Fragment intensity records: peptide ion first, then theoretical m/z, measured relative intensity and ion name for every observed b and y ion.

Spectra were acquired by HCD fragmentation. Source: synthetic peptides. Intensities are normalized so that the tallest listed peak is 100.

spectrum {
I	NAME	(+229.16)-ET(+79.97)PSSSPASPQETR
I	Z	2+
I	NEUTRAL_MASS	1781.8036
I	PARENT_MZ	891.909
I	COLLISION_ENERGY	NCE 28
Ion m/z      rel_int      Ion
--------------------------------------
1507.651     2            b12
1243.591     100          y12
1153.498     2            b9
1066.466     2            b8
1059.506     5            y10
972.474      7            y9
898.376      1            b6
885.442      12           y8
811.344      1            b5
717.353      3            y6
630.321      10           y5
540.227      71           b2
405.209      1            y3
359.213      13           b1
276.167      14           y2
175.119      5            y1
}

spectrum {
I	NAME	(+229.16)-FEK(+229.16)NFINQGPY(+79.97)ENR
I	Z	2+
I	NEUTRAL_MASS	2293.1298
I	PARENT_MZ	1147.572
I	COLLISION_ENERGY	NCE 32
Ion m/z      rel_int      Ion
--------------------------------------
1479.836     60           b8
1351.777     59           b7
1317.562     25           y10
1237.734     86           b6
1170.494     16           y9
1124.651     61           b5
1060.516     35           b13^2
1057.410     75           y8
1003.495     18           b12^2
977.582      62           b4
959.457      26           y13^2
938.974      16           b11^2
894.935      44           y12^2
863.539      52           b3
815.308      100          y6
758.287      36           y5
506.281      51           b2
418.204      18           y3
377.239      35           b1
289.162      87           y2
175.119      72           y1
}

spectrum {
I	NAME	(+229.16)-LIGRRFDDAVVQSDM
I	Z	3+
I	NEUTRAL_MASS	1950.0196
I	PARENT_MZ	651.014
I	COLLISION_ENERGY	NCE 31
Ion m/z      rel_int      Ion
--------------------------------------
901.492      29           b14^2
843.978      9            b13^2
800.462      39           b12^2
749.350      2            y7
736.433      48           b11^2
686.899      57           b10^2
637.364      27           b9^2
601.846      100          b8^2
579.244      7            y5
544.332      54           b7^2
480.176      12           y4
413.285      4            b5^2
352.117      9            y3
343.254      4            b1
265.085      29           y2
150.058      43           y1
}

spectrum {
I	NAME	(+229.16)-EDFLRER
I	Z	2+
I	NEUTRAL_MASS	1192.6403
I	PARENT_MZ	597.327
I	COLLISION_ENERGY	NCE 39
Ion m/z      rel_int      Ion
--------------------------------------
1019.536     20           b6
890.493      10           b5
835.442      6            y6
734.392      18           b4
720.415      19           y5
573.347      2            y4
510.272      22           b6^2
474.240      84           b2
460.263      3            y3
445.750      24           b5^2
418.225      7            y6^2
360.711      10           y5^2
359.213      20           b1
304.162      17           y2
175.119      100          y1
}

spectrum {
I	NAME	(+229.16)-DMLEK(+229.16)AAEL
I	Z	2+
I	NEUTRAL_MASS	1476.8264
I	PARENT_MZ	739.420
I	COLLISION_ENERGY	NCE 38
Ion m/z      rel_int      Ion
--------------------------------------
1146.659     5            b6
1133.644     7            y8
1002.603     6            y7
889.519      6            y6
760.477      8            y5
718.364      16           b4
673.873      35           b8^2
609.352      23           b7^2
589.322      11           b3
573.833      100          b6^2
538.315      19           b5^2
476.238      12           b2
345.197      21           b1
132.102      2            y1
}

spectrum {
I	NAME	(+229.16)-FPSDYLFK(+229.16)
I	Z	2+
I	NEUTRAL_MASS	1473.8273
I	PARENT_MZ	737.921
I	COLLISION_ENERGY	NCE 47
Ion m/z      rel_int      Ion
--------------------------------------
1098.603     11           y7
1001.551     5            y6
952.498      6            b6
914.518      5            y5
839.414      14           b5
799.492      18           y4
676.350      84           b4
636.428      26           y3
561.323      6            b3
523.344      73           y2
474.291      5            b2
377.239      100          b1
376.276      75           y1
}

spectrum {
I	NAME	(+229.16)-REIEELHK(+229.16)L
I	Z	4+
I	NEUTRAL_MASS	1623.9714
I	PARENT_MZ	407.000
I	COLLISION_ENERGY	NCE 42
Ion m/z      rel_int      Ion
--------------------------------------
999.567      2            b6
886.483      18           b5
757.441      10           b4
628.398      2            b3
626.419      5            y3
515.314      3            b2
500.287      12           b6^2
489.360      38           y2
443.745      100          b5^2
386.271      7            b1
379.224      53           b4^2
314.703      7            b3^2
313.713      5            y3^2
258.161      17           b2^2
193.639      6            b1^2
}

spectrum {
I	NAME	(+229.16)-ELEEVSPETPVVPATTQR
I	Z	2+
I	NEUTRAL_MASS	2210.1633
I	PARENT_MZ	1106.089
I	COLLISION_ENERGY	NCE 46
Ion m/z      rel_int      Ion
--------------------------------------
1382.727     1            y13
1295.695     2            y12
1142.578     1            b8
1069.600     3            y10
968.552      5            y9
916.482      12           b6
829.450      15           b5
772.431      4            y7
730.382      62           b4
673.363      18           y6
601.339      66           b3
576.310      1            y5
505.273      3            y4
472.297      35           b2
404.225      5            y3
359.213      100          b1
303.178      6            y2
175.119      27           y1
}

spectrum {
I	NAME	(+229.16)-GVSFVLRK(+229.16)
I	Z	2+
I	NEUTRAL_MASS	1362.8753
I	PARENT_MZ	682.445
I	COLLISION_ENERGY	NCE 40
Ion m/z      rel_int      Ion
--------------------------------------
1077.698     12           y7
988.614      21           b7
978.630      35           y6
891.598      13           y5
832.513      40           b6
744.529      12           y4
719.429      77           b5
645.461      10           y3
620.361      68           b4
539.353      3            y7^2
532.377      9            y2
494.811      16           b7^2
489.819      2            y6^2
473.292      37           b3
446.303      7            y5^2
386.260      45           b2
376.276      100          y1
372.768      2            y4^2
287.192      61           b1
}

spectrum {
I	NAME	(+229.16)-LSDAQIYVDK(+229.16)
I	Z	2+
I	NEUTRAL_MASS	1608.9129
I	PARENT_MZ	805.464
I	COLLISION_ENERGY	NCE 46
Ion m/z      rel_int      Ion
--------------------------------------
1020.556     3            b7
866.518      2            y5
857.493      7            b6
753.434      8            y4
744.409      47           b5
616.350      32           b4
590.371      7            y3
545.313      100          b3
491.303      13           y2
430.286      16           b2
376.276      49           y1
343.254      32           b1
}

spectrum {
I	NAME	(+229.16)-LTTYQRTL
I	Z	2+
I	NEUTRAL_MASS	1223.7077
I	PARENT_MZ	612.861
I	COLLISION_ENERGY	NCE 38
Ion m/z      rel_int      Ion
--------------------------------------
882.468      100          y7
836.472      61           b5
781.420      29           y6
708.413      84           b4
547.314      53           b7^2
545.350      97           b3
496.790      69           b6^2
444.302      38           b2
389.251      16           y3
343.254      84           b1
233.150      36           y2
132.102      25           y1
}

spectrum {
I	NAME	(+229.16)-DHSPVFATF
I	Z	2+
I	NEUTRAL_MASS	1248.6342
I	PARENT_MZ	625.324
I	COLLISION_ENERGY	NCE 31
Ion m/z      rel_int      Ion
--------------------------------------
1084.562     2            b8
983.515      24           b7
912.478      33           b6
765.409      52           b5
681.361      2            y6
666.341      2            b4
569.288      51           b3
542.785      7            b8^2
492.261      41           b7^2
482.256      12           b2
456.742      66           b6^2
383.208      100          b5^2
345.197      4            b1
333.674      10           b4^2
267.134      26           y2
166.086      13           y1
}

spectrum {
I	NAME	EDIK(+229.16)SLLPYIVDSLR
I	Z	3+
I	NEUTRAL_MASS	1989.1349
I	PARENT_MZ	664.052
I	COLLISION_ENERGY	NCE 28
Ion m/z      rel_int      Ion
--------------------------------------
1275.731     1            y11
1075.615     20           y9
1028.619     24           b7
962.531      100          y8
915.535      25           b6
873.540      1            y13^2
865.478      13           y7
816.998      2            y12^2
802.451      10           b5
715.419      8            b4
702.414      18           y6
589.330      15           y5
538.311      5            y9^2
514.813      3            b7^2
490.262      5            y4
481.769      27           y8^2
458.271      8            b6^2
401.729      6            b5^2
375.235      7            y3
358.213      3            b4^2
358.161      3            b3
245.077      3            b2
175.119      3            y1
}

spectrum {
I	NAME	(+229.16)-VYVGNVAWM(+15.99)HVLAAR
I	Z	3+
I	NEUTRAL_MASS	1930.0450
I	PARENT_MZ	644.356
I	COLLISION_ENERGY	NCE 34
Ion m/z      rel_int      Ion
--------------------------------------
1265.655     4            b9
1118.620     5            b8
1070.556     6            y9
999.519      14           y8
932.540      55           b7
878.974      2            b14^2
861.503      31           b6
813.440      17           y7
807.937      3            b12^2
762.435      100          b5
751.395      7            b11^2
701.861      9            b10^2
670.848      2            y12^2
666.405      74           y6
648.392      29           b4
591.370      25           b3
535.782      12           y9^2
529.346      42           y5
500.263      15           y8^2
492.302      16           b2
430.277      47           y4
407.224      12           y7^2
333.706      28           y6^2
329.239      12           b1
317.193      16           y3
246.156      6            y2
175.119      18           y1
}